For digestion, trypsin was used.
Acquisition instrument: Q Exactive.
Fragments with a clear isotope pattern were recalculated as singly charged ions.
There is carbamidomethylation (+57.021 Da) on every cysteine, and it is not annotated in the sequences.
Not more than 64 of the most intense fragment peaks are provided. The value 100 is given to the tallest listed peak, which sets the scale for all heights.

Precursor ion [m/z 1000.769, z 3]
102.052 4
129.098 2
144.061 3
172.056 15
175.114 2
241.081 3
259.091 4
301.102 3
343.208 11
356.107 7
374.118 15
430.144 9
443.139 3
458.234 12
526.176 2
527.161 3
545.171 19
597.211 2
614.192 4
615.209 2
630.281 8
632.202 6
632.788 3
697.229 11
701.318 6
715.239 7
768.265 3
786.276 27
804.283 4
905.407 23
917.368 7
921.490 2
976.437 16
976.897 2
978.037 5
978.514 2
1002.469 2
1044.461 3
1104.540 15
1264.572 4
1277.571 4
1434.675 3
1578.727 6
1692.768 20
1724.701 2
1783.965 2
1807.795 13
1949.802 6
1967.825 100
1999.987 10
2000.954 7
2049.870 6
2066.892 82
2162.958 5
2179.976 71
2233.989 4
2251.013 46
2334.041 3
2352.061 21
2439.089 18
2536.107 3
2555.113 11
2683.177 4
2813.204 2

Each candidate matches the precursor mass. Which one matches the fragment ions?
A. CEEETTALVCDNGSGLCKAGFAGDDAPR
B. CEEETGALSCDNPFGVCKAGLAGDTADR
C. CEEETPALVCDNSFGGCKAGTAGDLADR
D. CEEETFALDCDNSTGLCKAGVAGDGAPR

It's A: CEEETTALVCDNGSGLCKAGFAGDDAPR. The number of matched b and y ions is 18 for A, 2 for B, 2 for C and 3 for D.

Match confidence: confident, 99%
Ions assigned:
imm(E)	102.052
int(EE-H2O)	241.081
int(EE)	259.091
y3+	343.208
y4+	458.234
y6+	630.281
y12++	632.788
y7+	701.318
y9+	905.407
y10+	976.437
y11+	1104.540
y12+	1264.572
y14+	1434.675
y16+	1578.727
y17+	1692.768
y18+	1807.795
y19-H2O+	1949.802
y19+	1967.825
y20-NH3+	2049.870
y20+	2066.892
y21-NH3+	2162.958
y21+	2179.976
y22-NH3+	2233.989
y22+	2251.013
y23-H2O+	2334.041
y23+	2352.061